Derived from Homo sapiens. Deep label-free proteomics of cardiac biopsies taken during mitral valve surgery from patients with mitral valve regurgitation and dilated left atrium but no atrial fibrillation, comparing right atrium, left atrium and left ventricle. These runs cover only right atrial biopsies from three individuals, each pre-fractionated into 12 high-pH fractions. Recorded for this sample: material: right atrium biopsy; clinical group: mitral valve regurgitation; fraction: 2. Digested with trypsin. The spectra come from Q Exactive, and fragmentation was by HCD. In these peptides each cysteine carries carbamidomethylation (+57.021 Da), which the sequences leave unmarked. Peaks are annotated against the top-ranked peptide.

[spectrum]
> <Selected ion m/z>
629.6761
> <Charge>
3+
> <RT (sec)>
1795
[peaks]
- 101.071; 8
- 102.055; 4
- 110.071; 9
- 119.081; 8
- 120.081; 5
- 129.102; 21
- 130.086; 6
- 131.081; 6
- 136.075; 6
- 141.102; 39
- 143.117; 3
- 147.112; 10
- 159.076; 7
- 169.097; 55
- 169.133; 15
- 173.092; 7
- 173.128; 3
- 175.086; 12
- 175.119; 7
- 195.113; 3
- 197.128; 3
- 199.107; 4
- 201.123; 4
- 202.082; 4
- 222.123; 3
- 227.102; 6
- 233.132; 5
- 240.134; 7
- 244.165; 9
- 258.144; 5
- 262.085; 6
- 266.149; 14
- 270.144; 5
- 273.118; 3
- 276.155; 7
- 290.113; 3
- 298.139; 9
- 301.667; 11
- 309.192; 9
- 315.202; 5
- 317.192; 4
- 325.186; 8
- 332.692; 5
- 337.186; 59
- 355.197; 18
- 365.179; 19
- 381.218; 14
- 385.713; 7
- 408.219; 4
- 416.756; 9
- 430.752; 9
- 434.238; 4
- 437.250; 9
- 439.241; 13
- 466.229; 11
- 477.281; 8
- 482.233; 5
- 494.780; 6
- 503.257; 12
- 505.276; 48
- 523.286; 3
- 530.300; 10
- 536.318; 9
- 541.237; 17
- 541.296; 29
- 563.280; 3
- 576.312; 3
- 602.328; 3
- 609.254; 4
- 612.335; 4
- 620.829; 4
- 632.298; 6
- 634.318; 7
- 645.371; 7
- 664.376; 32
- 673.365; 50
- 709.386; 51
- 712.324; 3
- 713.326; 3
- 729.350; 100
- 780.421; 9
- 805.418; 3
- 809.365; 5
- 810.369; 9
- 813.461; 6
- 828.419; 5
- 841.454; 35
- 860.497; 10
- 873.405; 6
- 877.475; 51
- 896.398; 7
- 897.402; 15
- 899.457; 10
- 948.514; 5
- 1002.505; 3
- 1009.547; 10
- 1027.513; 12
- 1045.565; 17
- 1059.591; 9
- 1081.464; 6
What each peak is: y1 +R 175.119; y3 +AA 317.192; y5 +GE 503.257; y6 +E 632.298; y7 +P 729.350; y7++ 365.179; y8 +V 828.419; y9 +A 899.457; y10 +Q 1027.513; b2 +TV 201.123; b4 +HV 437.250; b5 +V 536.318; b6 +Q 664.376; b6++ 332.692; b7++ +P 381.218; b8 +V 860.497; b8++ 430.752; b9++ +Q 494.780; b10 +A 1059.591; b10++ 530.300; y7-NH3 712.324; a2 173.128; internal-VQP 325.186; Imm-Q 101.071; Imm-E 102.055; Imm-H 110.071
Sequence: TVHVVQPVQAVPEGEAAR
ID confidence: 0.99
Runners-up: none in contention
Calculated monoisotopic mass: 1886.0010 Da; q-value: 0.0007; Protein match: ETS-related transcription factor Elf-1 (ELF1, P32519); Order taken from the database: T1-V2, H3-V4, G14-E15
Another precursor seems to contribute: PAPAPAPAPAPAPAPAPEAPK/3 at m/z 629.34, with y1 147.112; b2 169.097; y2 244.165; b3 266.149; y3 315.202; b4 337.186; b5 434.238; b6 505.276; y5 541.296; b7 602.328; y6 612.335; b8 673.365; y7 709.386; y8 780.421; b10 841.454; y9 877.475; y10 948.514; b12 1009.547; y11 1045.565